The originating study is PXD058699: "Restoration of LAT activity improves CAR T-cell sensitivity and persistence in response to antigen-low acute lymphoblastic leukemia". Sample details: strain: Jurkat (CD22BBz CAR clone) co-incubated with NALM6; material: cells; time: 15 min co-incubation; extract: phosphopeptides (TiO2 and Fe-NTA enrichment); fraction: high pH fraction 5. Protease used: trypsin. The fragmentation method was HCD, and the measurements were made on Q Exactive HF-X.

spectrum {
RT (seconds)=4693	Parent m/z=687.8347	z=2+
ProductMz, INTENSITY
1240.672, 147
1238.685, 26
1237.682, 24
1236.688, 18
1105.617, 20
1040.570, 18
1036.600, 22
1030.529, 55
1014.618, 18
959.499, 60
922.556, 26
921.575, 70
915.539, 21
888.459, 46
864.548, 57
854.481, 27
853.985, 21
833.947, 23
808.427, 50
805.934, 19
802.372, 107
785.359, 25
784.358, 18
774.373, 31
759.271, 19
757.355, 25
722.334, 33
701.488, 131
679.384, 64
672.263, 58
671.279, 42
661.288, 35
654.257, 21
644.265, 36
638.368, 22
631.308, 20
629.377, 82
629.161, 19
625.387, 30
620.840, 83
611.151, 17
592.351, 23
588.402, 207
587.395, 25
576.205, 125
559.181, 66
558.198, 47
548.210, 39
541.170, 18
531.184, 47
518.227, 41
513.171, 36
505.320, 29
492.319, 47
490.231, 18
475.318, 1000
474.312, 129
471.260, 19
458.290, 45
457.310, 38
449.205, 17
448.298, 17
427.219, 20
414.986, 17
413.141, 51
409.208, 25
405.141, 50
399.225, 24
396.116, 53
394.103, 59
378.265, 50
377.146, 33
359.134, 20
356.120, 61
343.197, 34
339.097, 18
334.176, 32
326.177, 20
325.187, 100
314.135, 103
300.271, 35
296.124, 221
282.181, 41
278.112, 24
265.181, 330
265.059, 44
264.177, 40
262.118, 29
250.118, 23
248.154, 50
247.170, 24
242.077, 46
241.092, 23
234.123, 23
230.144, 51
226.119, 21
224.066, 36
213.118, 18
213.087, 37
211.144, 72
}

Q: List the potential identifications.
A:
  GNS[Phospho]DGYIIPINK[Label:2H(4)] 99%

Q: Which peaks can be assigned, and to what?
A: 211.144 = int(IP), 241.092 = b3-H3PO4, 247.170 = y2-H2O, 248.154 = y2-NH3, 265.181 = y2, 325.187 = int(PIN), 334.176 = int(GYI), 356.120 = b4-H3PO4, 378.265 = y3, 413.141 = b5-H3PO4, 449.205 = int(DGYI), 457.310 = y4-H2O, 458.290 = y4-NH3, 475.318 = y4, 576.205 = b6-H3PO4, 588.402 = y5, 701.488 = y6, 802.372 = b8-H3PO4, 864.548 = y7, 921.575 = y8, 1036.600 = y9, 1105.617 = y10-H3PO4

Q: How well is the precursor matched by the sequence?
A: Expected m/z 687.8338; deviation +1.3 ppm.

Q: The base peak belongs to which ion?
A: The ion y4 accounts for m/z 475.318: the last 4 residues (PINK), charge 1+.